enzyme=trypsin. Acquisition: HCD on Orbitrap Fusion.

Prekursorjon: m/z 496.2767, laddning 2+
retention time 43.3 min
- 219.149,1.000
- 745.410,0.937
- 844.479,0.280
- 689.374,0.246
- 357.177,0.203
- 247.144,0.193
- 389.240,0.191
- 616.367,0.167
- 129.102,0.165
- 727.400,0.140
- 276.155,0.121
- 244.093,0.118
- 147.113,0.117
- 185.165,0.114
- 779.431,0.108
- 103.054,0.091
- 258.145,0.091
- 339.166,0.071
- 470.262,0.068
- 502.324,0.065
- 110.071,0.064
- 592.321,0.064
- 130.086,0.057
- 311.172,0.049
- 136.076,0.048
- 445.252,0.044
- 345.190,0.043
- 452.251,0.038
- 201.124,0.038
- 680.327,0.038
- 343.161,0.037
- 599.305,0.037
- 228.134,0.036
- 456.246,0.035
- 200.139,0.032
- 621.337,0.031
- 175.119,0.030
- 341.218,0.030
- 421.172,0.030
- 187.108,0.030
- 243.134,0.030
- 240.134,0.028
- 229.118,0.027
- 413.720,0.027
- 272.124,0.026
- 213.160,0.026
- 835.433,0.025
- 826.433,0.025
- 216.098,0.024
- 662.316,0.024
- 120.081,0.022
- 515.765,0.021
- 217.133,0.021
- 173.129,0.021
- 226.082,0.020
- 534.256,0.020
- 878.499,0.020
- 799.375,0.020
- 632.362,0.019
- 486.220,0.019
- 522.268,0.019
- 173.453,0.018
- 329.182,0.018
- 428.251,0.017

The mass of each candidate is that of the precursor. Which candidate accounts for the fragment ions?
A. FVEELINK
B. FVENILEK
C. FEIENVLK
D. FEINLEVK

The answer is FVENILEK, option B. Matched b and y ion counts: 5 for A, 8 for B, 2 for C and 2 for D.

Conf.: 99%
What each peak is: 120.081 [F immonium] | 129.102 [y1-H2O+] | 130.086 [y1-NH3+] | 147.113 [y1+] | 200.139 [int NI-CO] | 201.124 [int VE-CO] | 216.098 [int EN-CO] | 219.149 [a2+] | 226.082 [int EN-H2O] | 228.134 [int NI] | 229.118 [int VE] | 243.134 [int LE] | 244.093 [int EN] | 247.144 [b2+] | 258.145 [y2-H2O+] | 276.155 [y2+] | 339.166 [int ENI-H2O] | 341.218 [int NIL] | 343.161 [int VEN] | 357.177 [int ENI] | 389.240 [y3+] | 456.246 [int VENI] | 470.262 [int ENIL] | 502.324 [y4+] | 616.367 [y5+] | 727.400 [y6-H2O+] | 745.410 [y6+] | 844.479 [y7+]